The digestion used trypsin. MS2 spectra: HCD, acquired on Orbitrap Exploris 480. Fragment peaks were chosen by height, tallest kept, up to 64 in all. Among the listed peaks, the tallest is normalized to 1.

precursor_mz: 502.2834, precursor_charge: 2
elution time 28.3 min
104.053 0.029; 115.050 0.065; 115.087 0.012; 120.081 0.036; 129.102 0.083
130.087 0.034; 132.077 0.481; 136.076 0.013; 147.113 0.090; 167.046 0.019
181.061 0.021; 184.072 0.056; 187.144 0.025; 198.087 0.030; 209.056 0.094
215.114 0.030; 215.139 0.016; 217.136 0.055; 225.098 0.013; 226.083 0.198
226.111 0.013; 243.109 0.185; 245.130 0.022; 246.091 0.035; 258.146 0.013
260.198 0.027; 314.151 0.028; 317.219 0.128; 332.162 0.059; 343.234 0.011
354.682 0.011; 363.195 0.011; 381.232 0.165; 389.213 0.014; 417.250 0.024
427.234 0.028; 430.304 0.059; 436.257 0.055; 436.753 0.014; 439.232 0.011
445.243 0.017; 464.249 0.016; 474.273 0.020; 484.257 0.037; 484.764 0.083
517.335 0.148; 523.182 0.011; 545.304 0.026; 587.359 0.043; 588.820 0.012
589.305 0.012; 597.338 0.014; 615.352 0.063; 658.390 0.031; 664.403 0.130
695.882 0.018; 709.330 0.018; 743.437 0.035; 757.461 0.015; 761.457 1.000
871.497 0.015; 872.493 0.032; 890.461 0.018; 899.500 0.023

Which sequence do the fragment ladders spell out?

For the precursor at m/z 502.2834 in charge state 2+, the neutral mass is 1002.552 Da.

y ladder from the C-terminus, baseline water + proton = 19.018:
y1 147.113: +128.095 = K
y2 260.198: +113.085 = L/I
y3 317.219: +57.021 = G
y4 430.304: +113.085 = L/I
y5 517.335: +87.031 = S
y6 664.403: +147.068 = F
y7 761.457: +97.054 = P
From the last y ion up to MH+: 242.10 = a gap, perhaps N + Q

These singly charged ions give only part of the sequence: <gap 242.10>PFSLGLK. I and L are not distinguished.

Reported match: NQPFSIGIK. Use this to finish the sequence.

- NQ: calculated 242.102, observed 242.10
Its calculated mass is 1002.550 Da, and the precursor gives 1002.552.

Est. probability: 99%
Matched peaks: Imm-F at 120.081; y1-H2O at 129.102; y1-NH3 at 130.087; y1 at 147.113; a2 at 215.114; int. PF-CO at 217.136; b2-H2O at 225.098; b2-NH3 at 226.083; b2 at 243.109; int. PF at 245.130; int. SIG at 258.146; y2 at 260.198; int. PFS-H2O at 314.151; y3 at 317.219; int. PFS at 332.162; y7²⁺ at 381.232; y4 at 430.304; y8-H2O²⁺ at 436.257; int. PFSI at 445.243; y5 at 517.335; int. PFSIGI at 615.352; y6 at 664.403; y7 at 761.457; y8-H2O at 871.497; y8-NH3 at 872.493